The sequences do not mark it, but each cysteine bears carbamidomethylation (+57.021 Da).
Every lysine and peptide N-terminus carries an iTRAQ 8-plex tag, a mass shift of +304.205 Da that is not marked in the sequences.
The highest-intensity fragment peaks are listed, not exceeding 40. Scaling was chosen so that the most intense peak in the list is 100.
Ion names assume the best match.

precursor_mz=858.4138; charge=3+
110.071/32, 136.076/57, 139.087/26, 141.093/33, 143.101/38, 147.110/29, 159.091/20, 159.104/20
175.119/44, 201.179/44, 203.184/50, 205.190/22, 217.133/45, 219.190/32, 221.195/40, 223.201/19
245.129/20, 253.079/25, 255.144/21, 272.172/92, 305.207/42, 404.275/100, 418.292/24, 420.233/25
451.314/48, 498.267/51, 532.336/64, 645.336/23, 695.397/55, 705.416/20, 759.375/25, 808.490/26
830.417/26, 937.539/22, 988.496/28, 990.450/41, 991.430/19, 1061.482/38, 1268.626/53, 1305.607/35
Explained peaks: 175.119: y1+ +R, 272.172: y2+ +P, 498.267: y4+ +PE, 645.336: y5+ +F, 759.375: y6+ +N, 830.417: y7+ +A, 990.450: y8+ +C, 1061.482: y9+ +A, 1305.607: y11+ +PF, 404.275: b1+ +V, 532.336: b2+ +Q, 695.397: b3+ +Y, 808.490: b4+ +L, 937.539: b5+ +E, 1268.626: b8+ +DTD, 255.144: y2-NH3+, 217.133: internal PF-CO, 245.129: internal PF, 136.076: imm Y
Rank 1: VQYLEDTDPFACANFPEPR
Assignment confidence: 0.99
Elemental formula: C108[13C]7H169N28[15N]O36S
Precursor mass error: -0.6 ppm
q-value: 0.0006
Source protein: Formin homology 2 domain containing 1 (FHOD1, A0A8W4F971)
Protein positions: 20-38
Organism: Sus scrofa
Precursor neutral mass: 2572.220 Da
Order taken from the database: D6-D8, P9-F10, P16-E17

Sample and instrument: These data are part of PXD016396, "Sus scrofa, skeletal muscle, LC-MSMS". Derived from Sus scrofa domesticus. Recorded for this sample: run type: fraction series; strain: Duroc x Landrace x Large White crossbred; material: longissimus dorsi skeletal muscle; multiplexed diets: control (1.31% lysine), lysine deficiency (0.83% lysine), lysine rescue, pooled reference; fraction: 14. Digestion of the proteins employed trypsin. Instrument = Orbitrap Fusion; fragmentation = HCD.